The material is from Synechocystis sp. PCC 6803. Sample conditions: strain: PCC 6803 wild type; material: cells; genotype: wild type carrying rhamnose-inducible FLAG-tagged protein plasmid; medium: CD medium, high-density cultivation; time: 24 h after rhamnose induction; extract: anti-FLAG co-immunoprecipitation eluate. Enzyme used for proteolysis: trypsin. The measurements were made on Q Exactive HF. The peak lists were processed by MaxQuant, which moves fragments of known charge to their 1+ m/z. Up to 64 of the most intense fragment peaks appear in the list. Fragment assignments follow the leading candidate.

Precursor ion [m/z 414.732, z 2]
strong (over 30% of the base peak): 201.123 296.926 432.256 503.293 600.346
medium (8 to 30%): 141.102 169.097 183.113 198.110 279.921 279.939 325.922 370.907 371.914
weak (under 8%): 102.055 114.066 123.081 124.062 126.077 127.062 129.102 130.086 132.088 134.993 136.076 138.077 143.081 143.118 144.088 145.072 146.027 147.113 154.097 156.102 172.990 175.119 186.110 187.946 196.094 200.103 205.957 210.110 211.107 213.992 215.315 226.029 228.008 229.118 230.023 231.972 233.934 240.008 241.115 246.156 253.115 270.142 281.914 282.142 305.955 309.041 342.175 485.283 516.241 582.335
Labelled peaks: 102.06 = a1; 141.10 = internal PA-CO; 169.10 = internal PA; 175.12 = y1; 201.12 = a2; 211.11 = b2-H2O; 229.12 = b2; 246.16 = y2; 432.26 = y4; 485.28 = y5-H2O; 503.29 = y5; 582.34 = y6-H2O; 600.35 = y6
Rank 1: EVPASVAR 0.95
PTMs: none; Theoretical neutral mass: 827.4501 Da; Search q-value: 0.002; Taxon: Synechocystis sp.